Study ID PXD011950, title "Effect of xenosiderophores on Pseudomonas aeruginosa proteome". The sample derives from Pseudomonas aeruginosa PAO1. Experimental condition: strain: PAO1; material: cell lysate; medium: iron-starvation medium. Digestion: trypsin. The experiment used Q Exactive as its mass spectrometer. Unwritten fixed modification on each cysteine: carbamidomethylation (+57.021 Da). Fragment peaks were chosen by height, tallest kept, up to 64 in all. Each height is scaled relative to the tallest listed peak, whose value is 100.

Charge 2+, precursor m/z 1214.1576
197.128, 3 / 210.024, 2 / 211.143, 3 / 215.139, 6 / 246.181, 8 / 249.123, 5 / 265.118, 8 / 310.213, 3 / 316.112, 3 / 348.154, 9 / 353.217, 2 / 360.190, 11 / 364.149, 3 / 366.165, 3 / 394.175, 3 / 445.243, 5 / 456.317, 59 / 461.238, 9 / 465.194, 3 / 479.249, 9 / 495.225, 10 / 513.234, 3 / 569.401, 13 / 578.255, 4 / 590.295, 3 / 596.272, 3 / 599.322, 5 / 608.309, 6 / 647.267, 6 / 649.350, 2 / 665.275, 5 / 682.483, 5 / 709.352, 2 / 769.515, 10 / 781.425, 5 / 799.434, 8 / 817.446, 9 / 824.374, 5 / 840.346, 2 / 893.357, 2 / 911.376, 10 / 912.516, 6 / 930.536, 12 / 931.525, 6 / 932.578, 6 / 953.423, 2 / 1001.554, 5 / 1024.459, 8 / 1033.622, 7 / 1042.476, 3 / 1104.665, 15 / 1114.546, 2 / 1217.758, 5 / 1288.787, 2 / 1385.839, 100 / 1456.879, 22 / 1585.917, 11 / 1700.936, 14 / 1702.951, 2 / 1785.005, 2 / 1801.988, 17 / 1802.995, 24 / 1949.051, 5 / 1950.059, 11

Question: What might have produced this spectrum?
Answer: {"ITYTFTDEAPALATYSLLPIVK": "99%"}

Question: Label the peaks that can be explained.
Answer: b2-H2O (197.128); int(LP) (211.143); b2 (215.139); y2 (246.181); int(TF) (249.123); int(TY) (265.118); int(PIV) (310.213); int(DEA) (316.112); int(TYT-H2O) (348.154); int(APAL) (353.217); b3-H2O (360.190); int(FTD) (364.149); int(TYT) (366.165); y4 (456.317); b4-H2O (461.238); int(TFTD) (465.194); b4 (479.249); int(TYTF) (513.234); y5 (569.401); b5-H2O (608.309); y6 (682.483); b6-H2O (709.352); y7 (769.515); b7-H2O (824.374); y8 (932.578); b8-H2O (953.423); b9-H2O (1024.459); y9 (1033.622); b9 (1042.476); y10 (1104.665); y11 (1217.758); y12 (1288.787); y13 (1385.839); y14 (1456.879); y15 (1585.917); y16 (1700.936); y17 (1801.988); y17 isotope (1802.995); y18 (1949.051); y18 isotope (1950.059)

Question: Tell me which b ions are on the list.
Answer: b2, b4 and b9.

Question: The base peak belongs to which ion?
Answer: Ion y13 is the peak at m/z 1385.839: the last 13 residues (PALATYSLLPIVK), charge 1+.

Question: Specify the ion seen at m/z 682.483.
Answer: That's y6 at m/z 682.483, in other words the last 6 residues (LLPIVK), charge 1+.

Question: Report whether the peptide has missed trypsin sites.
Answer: Missed sites: 0.